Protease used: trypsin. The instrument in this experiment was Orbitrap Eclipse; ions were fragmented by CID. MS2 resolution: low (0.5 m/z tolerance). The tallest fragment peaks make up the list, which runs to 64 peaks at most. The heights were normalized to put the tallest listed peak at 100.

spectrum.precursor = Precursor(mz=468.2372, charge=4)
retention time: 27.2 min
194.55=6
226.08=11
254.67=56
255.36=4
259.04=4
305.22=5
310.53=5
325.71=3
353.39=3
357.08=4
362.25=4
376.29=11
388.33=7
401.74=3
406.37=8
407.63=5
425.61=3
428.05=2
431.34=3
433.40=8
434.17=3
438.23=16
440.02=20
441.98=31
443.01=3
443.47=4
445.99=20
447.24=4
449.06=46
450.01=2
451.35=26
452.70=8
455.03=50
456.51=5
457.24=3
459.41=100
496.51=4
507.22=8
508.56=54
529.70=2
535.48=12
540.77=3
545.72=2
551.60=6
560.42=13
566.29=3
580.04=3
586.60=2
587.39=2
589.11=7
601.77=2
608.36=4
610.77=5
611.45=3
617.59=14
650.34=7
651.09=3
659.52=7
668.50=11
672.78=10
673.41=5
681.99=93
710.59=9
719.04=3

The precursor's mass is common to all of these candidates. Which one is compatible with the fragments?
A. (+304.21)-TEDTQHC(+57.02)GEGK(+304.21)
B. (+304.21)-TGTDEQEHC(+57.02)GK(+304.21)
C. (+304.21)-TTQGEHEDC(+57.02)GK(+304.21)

A, peptide (+304.21)-TEDTQHC(+57.02)GEGK(+304.21). Matched fragment ions of the b and y series: 18 for A, 9 for B and 12 for C.

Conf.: very high, 99%
Fragment ions:
| m/z | ion |
|---|---|
| 376.29 | b4 2+ |
| 406.37 | b1 |
| 451.35 | y1 |
| 508.56 | y2 |
| 535.48 | b2 |
| 560.42 | y7 2+ |
| 617.59 | b8 2+ |
| 668.50 | y9 2+ |
| 681.99 | b9 2+ |
| 710.59 | b10 2+ |